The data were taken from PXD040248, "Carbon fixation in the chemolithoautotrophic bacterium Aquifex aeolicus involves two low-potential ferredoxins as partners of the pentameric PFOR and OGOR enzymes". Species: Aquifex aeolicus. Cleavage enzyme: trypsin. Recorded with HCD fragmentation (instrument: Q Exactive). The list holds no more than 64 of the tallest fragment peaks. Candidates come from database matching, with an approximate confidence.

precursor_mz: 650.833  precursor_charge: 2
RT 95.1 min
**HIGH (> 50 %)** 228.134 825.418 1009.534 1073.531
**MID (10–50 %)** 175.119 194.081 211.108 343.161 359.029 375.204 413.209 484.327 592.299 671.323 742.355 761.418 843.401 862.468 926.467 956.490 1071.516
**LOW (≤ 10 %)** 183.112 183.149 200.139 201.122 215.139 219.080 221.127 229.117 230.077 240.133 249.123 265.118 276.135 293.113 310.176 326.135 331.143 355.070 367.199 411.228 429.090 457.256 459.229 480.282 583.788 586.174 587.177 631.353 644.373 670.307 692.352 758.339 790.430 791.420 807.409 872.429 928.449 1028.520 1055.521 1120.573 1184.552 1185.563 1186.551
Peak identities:
- 310.176: y2
- 367.199: y3
- 480.282: y4
- 825.418: y7
- 413.209: y7++
- 926.467: y8
- 1073.531: y9
- 228.134: b2
- 375.204: b3
- 761.418: y7-CH4SO
- 807.409: y7-H2O
- 862.468: y8-CH4SO
- 1009.534: y9-CH4SO
- 1055.521: y9-H2O
- 592.299: y10-H2O++
- 211.108: b2-NH3
- 459.229: b4-NH3
- 200.139: a2
- 221.127: int FT-CO
- 249.123: int FT
- 276.135: int QF
Call: VQFTPTM[Oxidation]LGYK
Conf.: 0.99
PTMs: oxidation on M7; Formula: C60H93N13O17S; Matched intensity: 59%; Species: Aquifex aeolicus; Residues whose order the peaks leave open: V1-Q2, P5-M7, Y10-K11